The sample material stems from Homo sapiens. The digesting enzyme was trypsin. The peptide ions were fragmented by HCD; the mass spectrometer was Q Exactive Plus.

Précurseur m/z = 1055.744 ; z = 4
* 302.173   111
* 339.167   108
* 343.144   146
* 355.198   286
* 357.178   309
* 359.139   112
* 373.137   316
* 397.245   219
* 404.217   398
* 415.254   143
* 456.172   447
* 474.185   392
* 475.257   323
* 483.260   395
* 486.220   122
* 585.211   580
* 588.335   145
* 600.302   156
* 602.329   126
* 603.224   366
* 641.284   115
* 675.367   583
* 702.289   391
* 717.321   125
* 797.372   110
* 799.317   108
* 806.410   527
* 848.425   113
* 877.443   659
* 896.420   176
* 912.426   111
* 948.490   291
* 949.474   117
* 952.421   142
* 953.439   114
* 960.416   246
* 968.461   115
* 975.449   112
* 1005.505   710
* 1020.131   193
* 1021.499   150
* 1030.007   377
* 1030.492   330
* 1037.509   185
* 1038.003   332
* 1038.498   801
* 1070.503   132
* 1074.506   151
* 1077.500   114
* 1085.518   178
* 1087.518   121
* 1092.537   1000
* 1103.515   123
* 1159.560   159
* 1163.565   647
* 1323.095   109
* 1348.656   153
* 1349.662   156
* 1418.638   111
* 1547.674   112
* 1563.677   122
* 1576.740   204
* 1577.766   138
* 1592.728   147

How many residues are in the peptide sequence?
The peptide is 38 residues long.

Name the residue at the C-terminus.
Lysine, symbol K.

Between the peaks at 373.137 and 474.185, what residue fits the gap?
The gap comes to 101.048. The residue that fits is threonine (T), residue mass 101.048.

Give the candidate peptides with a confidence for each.
[Acetyl]-SQDTEVDM[Oxidation]K[GG]EVELNELEPEKQPMNAASGAAMSLAGAEK
Confidence: 0.85
Close rivals: [Acetyl]-SQDTEVDMK[GG]EVELNELEPEKQPM[Oxidation]NAASGAAMSLAGAEK, probability 0.15
Positional isomers that this scan does not fully resolve.

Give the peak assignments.
y4 (404.217), y5 (475.257), y6 (588.335), y7 (675.367), y8 (806.410), y9 (877.443), y10 (948.490), y11 (1005.505), y12 (1092.537), y13 (1163.565), y15 (1348.656), y17 (1576.740), y21^2 (1030.007), b3 (373.137), b4 (474.185), b5 (603.224), b6 (702.289), b12 (1563.677), b15^2 (960.416), y12-18 (1074.506), y21-17^2 (1021.499), y22-18^2 (1085.518), b4-18 (456.172), b5-18 (585.211), b7-18 (799.317), ELN-18 internal (339.167), PMN internal (343.144), PEK internal (355.198), ELN internal (357.178), PEKQ internal (483.260), ELNE internal (486.220), K[GG]EVE internal (600.302), y15 M+1 (1349.662)

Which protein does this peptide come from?
Amino acid transporter heavy chain SLC3A2 (SLC3A2, P08195), residues 103 to 140.

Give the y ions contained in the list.
y4, y5, y6, y7, y8, y9, y10, y11, y12, y13, y15, y17 and y21.

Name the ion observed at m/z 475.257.
The annotation at m/z 475.257 is y5, which stands for the last 5 residues (AGAEK), charge 1+.

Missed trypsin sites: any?
The sequence shows 1: after K20.